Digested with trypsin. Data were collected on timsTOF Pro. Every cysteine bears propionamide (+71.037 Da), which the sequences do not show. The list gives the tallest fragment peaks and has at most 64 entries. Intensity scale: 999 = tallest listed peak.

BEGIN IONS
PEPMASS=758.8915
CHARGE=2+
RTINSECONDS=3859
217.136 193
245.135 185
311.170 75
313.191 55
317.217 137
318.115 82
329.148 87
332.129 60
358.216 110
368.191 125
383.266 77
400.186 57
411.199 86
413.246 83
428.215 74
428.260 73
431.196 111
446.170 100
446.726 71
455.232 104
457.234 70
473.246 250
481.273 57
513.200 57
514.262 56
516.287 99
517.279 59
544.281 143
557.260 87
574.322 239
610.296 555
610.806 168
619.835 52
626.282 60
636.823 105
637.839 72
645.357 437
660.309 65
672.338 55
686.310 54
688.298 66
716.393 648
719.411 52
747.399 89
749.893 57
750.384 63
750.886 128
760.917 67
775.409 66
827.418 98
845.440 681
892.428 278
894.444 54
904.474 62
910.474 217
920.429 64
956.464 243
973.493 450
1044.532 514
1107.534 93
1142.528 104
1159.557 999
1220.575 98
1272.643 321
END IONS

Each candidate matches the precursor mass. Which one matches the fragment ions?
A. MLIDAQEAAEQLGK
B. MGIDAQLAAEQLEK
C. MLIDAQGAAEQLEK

MLIDAQEAAEQLGK, candidate A.

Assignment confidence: firm
Marked peaks: y11 1159.557 | y8 845.440 | y7 716.393 | y10 1044.532 | y9 973.493 | y6 645.357 | y12 1272.643 | b4 473.246 | y9-NH3 956.464 | y5 574.322 | a2 217.136 | b2 245.135 | b5 544.281 | y3 317.217 | b3 358.216 | y12^2 636.823 | b4-H2O 455.232 | y11-NH3 1142.528 | a5 516.287 | y8-H2O 827.418 | int(AQE) 329.148 | int(IDAQ) 428.215 | b6 672.338